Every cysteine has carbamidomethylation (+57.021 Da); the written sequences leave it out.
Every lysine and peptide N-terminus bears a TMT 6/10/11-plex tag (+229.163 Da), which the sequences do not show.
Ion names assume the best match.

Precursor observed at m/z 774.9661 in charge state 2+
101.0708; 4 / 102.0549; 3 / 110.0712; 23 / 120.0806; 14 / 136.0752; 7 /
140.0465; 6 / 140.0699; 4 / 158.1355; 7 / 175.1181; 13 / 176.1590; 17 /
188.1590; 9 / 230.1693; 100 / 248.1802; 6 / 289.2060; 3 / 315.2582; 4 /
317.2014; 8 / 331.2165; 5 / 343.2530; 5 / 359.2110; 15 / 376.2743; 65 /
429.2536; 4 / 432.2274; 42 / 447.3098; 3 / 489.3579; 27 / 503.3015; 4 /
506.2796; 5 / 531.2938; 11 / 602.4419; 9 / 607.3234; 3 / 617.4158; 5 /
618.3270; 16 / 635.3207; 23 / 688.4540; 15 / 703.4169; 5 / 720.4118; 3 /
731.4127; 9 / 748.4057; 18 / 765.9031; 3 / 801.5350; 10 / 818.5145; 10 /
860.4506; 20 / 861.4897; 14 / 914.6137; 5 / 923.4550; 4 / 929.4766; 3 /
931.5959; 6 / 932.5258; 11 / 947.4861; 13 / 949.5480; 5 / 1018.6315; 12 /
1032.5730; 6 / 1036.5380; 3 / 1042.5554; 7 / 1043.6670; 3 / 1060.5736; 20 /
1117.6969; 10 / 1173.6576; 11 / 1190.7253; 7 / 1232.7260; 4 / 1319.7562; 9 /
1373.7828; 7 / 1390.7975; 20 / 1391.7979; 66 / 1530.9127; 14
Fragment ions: [(376.2743, "y1"), (489.3579, "y2"), (602.4419, "y3"), (818.5145, "y5"), (931.5959, "y6"), (1018.6315, "y7"), (1117.6969, "y8"), (1232.7260, "y9"), (317.2014, "b1"), (432.2274, "b2"), (531.2938, "b3"), (618.3270, "b4"), (731.4127, "b5"), (860.4506, "b6"), (947.4861, "b7"), (1060.5736, "b8"), (1173.6576, "b9"), (929.4766, "b7-18"), (1042.5554, "b8-18"), (289.2060, "a1"), (503.3015, "a3"), (703.4169, "a5"), (1032.5730, "a8"), (102.0549, "imm(E)"), (230.1693, "whole tag")]
Call: SDVSLESLLK, probability 0.99
Molecular formula: C63[13C]8H123N13[15N]2O22
Theoretical neutral mass: 1547.9176 Da
Mass error: +0.0 ppm
Explained intensity: 52%
Neutral mass: 1547.918 Da
Order not shown by the fragments: none

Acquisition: This sample is of Nematostella vectensis origin. Experimental condition: material: decellularized mesoglea (extracellular matrix). The digesting enzyme was trypsin. The measurements were made on Q Exactive.